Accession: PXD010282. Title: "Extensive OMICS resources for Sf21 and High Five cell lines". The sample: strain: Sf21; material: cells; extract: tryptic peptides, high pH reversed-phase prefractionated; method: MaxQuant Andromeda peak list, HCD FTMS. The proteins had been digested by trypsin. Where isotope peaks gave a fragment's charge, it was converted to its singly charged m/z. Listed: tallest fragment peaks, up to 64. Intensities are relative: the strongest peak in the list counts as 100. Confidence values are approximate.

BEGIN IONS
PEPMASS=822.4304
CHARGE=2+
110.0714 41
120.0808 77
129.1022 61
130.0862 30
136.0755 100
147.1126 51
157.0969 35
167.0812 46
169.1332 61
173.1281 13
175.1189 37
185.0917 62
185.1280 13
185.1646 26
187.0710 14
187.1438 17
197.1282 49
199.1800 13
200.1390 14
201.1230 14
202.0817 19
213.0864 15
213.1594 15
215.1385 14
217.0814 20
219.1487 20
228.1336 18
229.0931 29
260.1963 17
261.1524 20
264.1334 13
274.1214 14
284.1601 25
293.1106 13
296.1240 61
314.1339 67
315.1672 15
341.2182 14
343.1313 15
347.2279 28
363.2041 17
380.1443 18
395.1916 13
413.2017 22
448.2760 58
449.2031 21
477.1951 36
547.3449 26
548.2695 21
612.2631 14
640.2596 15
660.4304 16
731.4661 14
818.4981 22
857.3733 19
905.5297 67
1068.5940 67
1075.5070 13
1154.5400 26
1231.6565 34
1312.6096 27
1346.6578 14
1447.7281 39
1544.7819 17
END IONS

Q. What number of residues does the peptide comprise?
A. Residue count: 15.

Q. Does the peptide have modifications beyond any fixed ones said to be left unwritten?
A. No, none to report.

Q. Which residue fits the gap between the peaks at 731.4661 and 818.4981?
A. The difference is 87.0320, which corresponds to serine (S), residue mass 87.0320.

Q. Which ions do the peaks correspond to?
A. 129.10 y1-H2O; 130.09 y1-NH3; 136.08 imm. Y; 147.11 y1; 157.10 int. PS-CO; 167.08 int. PS-H2O; 169.13 a2; 173.13 int. VT-CO; 185.09 int. PS; 185.13 int. AL; 185.16 int. LV-CO; 197.13 b2; 201.12 int. VT; 213.16 int. LV; 217.08 int. SE; 260.20 y2; 284.16 b3; 293.11 int. EY; 296.12 int. PSE-H2O; 314.13 int. PSE; 347.23 y3; 380.14 int. SEY; 395.19 b4-H2O; 413.20 b4; 448.28 y4; 477.20 int. PSEY; 547.34 y5; 640.26 int. PSEYY; 660.43 y6; 731.47 y7; 818.50 y8; 905.53 y9; 1068.59 y10; 1231.66 y11; 1447.73 y13; 1544.78 y14

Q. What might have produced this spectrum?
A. VPSEYYSSALVTSLK
Certainty: 99%
Other possibilities: none found